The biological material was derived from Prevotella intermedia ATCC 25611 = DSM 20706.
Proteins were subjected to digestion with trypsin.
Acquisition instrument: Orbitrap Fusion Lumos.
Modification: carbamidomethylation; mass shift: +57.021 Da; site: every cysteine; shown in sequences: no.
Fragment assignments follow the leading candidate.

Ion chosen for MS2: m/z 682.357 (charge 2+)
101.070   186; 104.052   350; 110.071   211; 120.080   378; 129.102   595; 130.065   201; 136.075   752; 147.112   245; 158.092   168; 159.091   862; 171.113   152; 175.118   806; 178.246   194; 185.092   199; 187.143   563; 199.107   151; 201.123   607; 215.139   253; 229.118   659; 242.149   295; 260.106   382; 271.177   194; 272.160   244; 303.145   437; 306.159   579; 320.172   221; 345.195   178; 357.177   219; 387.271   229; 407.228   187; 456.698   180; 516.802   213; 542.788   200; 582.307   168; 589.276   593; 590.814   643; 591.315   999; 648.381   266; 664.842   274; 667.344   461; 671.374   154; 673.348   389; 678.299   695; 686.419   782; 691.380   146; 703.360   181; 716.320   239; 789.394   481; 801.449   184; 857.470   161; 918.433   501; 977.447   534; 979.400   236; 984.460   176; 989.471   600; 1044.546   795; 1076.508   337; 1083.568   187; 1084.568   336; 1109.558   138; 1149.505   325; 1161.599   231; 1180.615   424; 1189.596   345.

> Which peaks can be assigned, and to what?
136.08 → immonium Y
158.09 → y1-17
159.09 → immonium W
175.12 → y1
271.18 → y2-17
303.15 → b2-17
320.17 → b2
387.27 → y3
673.35 → precursor-18(2+)
678.30 → b5
686.42 → y6
801.45 → y7
977.45 → b8
1044.55 → y9
1076.51 → b9
1161.60 → a10
1189.60 → b10

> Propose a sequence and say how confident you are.
YRGWDVAEVLR (99%)
Looks chimeric with: AGMLAESIPADMR [z=2] - b3 260.11, y2 306.16, y5 589.28, y7 789.39, y8 918.43, y9 989.47